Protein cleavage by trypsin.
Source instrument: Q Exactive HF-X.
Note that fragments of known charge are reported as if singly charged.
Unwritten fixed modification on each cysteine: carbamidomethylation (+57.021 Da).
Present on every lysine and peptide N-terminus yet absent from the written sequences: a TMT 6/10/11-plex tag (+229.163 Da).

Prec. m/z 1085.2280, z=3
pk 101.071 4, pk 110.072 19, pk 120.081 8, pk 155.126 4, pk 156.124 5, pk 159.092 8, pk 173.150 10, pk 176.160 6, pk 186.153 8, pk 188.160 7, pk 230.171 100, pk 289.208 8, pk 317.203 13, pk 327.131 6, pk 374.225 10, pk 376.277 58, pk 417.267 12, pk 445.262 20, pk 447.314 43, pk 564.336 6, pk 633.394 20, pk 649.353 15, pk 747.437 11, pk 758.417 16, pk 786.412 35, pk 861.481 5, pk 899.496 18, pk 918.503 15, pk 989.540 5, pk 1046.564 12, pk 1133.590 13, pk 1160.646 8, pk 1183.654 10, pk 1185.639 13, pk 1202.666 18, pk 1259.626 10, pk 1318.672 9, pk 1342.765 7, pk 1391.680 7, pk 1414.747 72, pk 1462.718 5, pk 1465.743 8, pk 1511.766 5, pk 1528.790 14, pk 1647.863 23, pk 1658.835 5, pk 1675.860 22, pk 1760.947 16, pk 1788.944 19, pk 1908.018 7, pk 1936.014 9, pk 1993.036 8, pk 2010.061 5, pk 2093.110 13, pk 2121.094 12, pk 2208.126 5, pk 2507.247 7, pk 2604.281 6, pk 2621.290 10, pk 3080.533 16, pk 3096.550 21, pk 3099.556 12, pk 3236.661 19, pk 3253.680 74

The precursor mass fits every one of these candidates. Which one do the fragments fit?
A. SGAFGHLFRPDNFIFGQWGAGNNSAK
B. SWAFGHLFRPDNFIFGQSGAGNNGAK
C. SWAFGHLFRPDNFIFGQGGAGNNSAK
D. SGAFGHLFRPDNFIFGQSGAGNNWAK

Candidate D.

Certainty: 99%
Ion assignments: 101.071 [immonium Q] | 110.072 [immonium H] | 120.081 [immonium F] | 159.092 [immonium W] | 230.171 [whole tag] | 289.208 [a1] | 317.203 [b1] | 327.131 [int. PDN] | 374.225 [b2] | 376.277 [y1] | 417.267 [a3] | 445.262 [b3] | 447.314 [y2] | 633.394 [y3] | 649.353 [b5] | 747.437 [y4] | 758.417 [a6] | 786.412 [b6] | 861.481 [y5] | 899.496 [b7] | 918.503 [y6] | 989.540 [y7] | 1046.564 [b8] | 1133.590 [y9] | 1185.639 [b9-17] | 1202.666 [b9] | 1318.672 [y11] | 1414.747 [b11] | 1465.743 [y12] | 1511.766 [b12-17] | 1528.790 [b12] | 1647.863 [a13] | 1658.835 [b13-17] | 1675.860 [b13] | 1760.947 [a14] | 1788.944 [b14] | 1908.018 [a15] | 1936.014 [b15] | 1993.036 [b16] | 2093.110 [a17] | 2121.094 [b17] | 2208.126 [b18] | 2507.247 [b22] | 2604.281 [b23-17] | 2621.290 [b23] | 3253.680 [prec]